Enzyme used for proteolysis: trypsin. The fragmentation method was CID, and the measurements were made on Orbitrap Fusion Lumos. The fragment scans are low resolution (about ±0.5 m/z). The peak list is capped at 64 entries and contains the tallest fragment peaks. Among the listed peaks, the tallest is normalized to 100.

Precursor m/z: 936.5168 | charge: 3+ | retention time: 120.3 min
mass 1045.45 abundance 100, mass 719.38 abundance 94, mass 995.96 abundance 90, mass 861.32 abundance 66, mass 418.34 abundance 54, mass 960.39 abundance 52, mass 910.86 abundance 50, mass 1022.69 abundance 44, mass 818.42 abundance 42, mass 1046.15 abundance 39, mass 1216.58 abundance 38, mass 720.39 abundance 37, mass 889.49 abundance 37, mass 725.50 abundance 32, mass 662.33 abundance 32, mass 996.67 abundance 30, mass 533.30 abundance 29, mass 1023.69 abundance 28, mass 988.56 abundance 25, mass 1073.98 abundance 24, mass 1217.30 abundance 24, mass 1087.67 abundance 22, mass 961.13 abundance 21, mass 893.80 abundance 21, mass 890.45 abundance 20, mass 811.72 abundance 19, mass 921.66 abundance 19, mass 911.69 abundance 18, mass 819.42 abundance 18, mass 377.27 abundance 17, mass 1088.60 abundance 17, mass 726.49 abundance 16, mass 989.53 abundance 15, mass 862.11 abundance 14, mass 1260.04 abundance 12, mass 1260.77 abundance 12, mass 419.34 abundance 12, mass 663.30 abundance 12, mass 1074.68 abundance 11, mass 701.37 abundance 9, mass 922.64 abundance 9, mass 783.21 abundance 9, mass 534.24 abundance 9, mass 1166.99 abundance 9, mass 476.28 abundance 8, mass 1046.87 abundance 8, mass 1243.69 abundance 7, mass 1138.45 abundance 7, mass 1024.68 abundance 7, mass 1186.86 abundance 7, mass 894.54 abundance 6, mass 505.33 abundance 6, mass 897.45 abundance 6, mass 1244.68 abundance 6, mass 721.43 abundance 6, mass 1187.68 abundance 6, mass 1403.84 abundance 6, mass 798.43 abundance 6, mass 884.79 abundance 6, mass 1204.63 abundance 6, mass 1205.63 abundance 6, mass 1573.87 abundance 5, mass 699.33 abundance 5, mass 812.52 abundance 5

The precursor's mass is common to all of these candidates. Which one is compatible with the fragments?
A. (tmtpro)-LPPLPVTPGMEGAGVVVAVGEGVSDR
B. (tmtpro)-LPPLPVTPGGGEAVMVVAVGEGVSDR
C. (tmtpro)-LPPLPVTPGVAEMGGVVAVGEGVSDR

(A)
Matched b and y ions stand at 16 for A, 14 for B and 14 for C.

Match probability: 0.99
Annotated peaks: y3 +SDR (377.27), y4 +V (476.28), y5 +G (533.30), y6 +E (662.33), y7 +G (719.38), y8 +V (818.42), y9 +A (889.49), y10 +V (988.56), y11 +V (1087.67), y13 +GV (1243.69), y19^2 (893.80), b1 +(tmtpro)-L (418.34), b4 +PPL (725.50), b6 +PV (921.66), b7 +T (1022.69), b13^2 (783.21), b14^2 +G (811.72), b15^2 +V (861.32), b16^2 +V (910.86), b17^2 +V (960.39), b18^2 +A (995.96), b19^2 +V (1045.45), b20^2 +G (1073.98), b22^2 +EG (1166.99), b23^2 +V (1216.58), b24^2 +S (1260.04), y7-H2O (701.37), b1 13C (419.34), y5 13C (534.24), y6 13C (663.30), y7 13C (720.39), b4 13C (726.49), y8 13C (819.42), y9 13C (890.45), b6 13C (922.64), y10 13C (989.53), b7 13C (1023.69), y11 13C (1088.60), y13 13C (1244.68)